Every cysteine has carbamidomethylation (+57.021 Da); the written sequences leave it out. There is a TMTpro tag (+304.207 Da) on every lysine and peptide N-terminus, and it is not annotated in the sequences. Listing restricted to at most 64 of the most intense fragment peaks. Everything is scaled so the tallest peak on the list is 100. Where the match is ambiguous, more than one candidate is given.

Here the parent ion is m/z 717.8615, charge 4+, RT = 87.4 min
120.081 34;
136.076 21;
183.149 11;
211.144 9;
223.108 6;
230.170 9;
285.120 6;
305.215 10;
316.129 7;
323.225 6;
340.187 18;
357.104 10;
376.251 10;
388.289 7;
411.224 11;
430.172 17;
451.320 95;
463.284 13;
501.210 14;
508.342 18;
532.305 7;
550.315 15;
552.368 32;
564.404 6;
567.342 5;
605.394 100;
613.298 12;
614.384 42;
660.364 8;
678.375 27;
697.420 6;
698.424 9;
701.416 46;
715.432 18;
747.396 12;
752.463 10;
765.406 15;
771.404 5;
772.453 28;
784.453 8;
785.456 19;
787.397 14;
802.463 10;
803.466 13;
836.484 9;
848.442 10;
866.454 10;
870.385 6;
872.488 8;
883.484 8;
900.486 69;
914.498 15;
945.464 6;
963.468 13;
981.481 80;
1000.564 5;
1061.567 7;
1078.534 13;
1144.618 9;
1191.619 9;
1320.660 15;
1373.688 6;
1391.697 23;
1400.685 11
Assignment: ASSQSTDPLEAMAMGSVEASYK
Conf.: high, 99%
Lower-ranked matches: none found
Formula: C109[13C]14H200N26[15N]4O43S2
Calculated mass: 2867.4178 Da
Cleavages seen: 17 of 21
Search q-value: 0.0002
Measured neutral mass: 2867.417 Da
Order taken from the database: M12-M14, G15-S16, V17-E18
Labelled peaks: y1 (451.32); b7 (981.48); y3 (701.42); y2 (614.38); y4 (772.45); b4 (678.38); b11 (1391.70); Y immonium (136.08); int(PLE) (340.19); b5 (765.41); b10 (1320.66); b3 (550.32); b8 (1078.53); b2 (463.28); b7-H2O (963.47); b5-H2O (747.40); int(PLEAMA) (613.30); int(PLEA) (411.22); int(PL-CO) (183.15); b1 (376.25); tag ion (305.22); b6 (866.45); b6-H2O (848.44); y8 (1144.62); b9 (1191.62); int(PL) (211.14); y5-H2O (883.48); b4-H2O (660.36); b3-H2O (532.31); b11-H2O (1373.69); y6 (1000.56)

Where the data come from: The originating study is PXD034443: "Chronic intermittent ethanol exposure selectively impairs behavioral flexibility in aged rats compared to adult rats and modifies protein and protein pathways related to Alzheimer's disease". Sample organism: Rattus norvegicus. Sample details: material: hippocampus; time: young adult (8 weeks old at start); tmt mix: ethanol gavage and water gavage rats; fraction: 21. Enzyme: trypsin. The measurements were made on Q Exactive HF.